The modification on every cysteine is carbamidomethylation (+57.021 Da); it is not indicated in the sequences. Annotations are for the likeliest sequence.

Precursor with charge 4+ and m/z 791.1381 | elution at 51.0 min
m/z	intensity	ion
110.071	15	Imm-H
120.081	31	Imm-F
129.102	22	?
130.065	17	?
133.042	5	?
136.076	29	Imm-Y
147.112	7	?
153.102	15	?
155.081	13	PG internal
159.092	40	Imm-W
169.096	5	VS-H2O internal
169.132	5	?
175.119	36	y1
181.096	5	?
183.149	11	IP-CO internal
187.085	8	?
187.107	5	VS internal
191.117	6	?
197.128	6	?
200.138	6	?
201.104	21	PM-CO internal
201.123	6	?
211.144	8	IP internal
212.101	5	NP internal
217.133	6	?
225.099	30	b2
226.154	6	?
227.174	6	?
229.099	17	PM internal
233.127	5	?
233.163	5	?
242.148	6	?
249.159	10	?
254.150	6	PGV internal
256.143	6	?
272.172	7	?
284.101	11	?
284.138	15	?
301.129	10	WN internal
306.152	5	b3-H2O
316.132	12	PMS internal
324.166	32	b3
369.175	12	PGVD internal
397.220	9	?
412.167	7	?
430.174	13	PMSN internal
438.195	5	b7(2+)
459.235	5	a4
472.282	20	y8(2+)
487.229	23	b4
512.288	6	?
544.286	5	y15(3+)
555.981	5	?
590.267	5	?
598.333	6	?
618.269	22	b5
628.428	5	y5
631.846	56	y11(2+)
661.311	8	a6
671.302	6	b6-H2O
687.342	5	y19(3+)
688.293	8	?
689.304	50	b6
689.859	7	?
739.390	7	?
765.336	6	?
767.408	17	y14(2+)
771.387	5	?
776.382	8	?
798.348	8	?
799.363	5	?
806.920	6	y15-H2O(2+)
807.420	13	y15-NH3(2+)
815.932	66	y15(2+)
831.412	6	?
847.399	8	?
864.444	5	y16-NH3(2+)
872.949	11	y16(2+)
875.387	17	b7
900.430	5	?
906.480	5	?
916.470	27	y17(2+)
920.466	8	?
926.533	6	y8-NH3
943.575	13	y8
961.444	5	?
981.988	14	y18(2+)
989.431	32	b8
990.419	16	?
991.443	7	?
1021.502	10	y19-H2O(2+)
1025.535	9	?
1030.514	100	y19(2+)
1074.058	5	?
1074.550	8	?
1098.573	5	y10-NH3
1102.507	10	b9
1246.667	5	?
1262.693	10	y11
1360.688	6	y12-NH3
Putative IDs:
1. SHVYMAWNIPMSNPGVDFGDVSERLALR, very high, 99%
Mods: none | Calculated mass: 3160.5223 Da | Neutral mass: 3160.523 Da | Stretches of unproven order: S1-H2, G15-D17, F18-D20, V21-E23, R24-L27

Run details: The sample: run type: standard. Frag. method: HCD. Origin: chemical peptide synthesis.